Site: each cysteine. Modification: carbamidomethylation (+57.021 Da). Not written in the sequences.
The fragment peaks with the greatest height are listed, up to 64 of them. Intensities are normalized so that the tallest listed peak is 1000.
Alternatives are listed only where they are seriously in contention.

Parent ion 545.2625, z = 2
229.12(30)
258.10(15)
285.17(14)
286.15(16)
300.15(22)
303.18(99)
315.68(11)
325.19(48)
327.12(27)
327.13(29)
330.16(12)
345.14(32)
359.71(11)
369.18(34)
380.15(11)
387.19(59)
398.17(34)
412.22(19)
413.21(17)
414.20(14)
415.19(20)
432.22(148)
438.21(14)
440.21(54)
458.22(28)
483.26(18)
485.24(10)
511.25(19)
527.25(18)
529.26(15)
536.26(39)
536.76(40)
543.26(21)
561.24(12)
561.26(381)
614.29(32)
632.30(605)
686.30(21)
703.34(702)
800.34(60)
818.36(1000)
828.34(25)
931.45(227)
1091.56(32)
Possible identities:
1) GTIDAAEEQR (confident)
Modifications: none
Chemical formula: C43H72N14O19
Calculated mass: 1088.5098 Da
Precursor error: +0.6 ppm
Backbone bonds with an ion: 7 of 9
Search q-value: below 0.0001
Protein's organism: Caulobacter vibrioides
Observed mass: 1088.510 Da
Order not shown by the fragments: G1-T2, Q9-R10
Peaks accounted for: 229.12 is ID internal | 285.17 is y2-H2O | 286.15 is y2-NH3 | 303.18 is y2 | 330.16 is TID internal | 369.18 is b4-H2O | 387.19 is b4 | 414.20 is y3-H2O | 415.19 is y3-NH3 | 432.22 is y3 | 440.21 is b5-H2O | 458.22 is b5 | 511.25 is b6-H2O | 529.26 is b6 | 536.26 is precursor-H2O 2+ | 536.76 is precursor-H2O 2+ isotope | 543.26 is y4-H2O | 561.26 is y4 | 614.29 is y5-H2O | 632.30 is y5 | 703.34 is y6 | 818.36 is y7 | 931.45 is y8

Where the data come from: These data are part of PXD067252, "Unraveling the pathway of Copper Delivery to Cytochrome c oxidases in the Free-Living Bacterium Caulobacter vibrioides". Sample origin: Caulobacter vibrioides NA1000. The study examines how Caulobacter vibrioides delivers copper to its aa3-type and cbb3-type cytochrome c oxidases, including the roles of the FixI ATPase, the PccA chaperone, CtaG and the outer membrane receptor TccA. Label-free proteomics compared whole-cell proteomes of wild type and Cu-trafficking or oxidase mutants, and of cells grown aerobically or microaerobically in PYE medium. Conditions of this sample: strain: NA1000; material: whole cells. The protease used was trypsin. Instrument of acquisition: timsTOF Pro.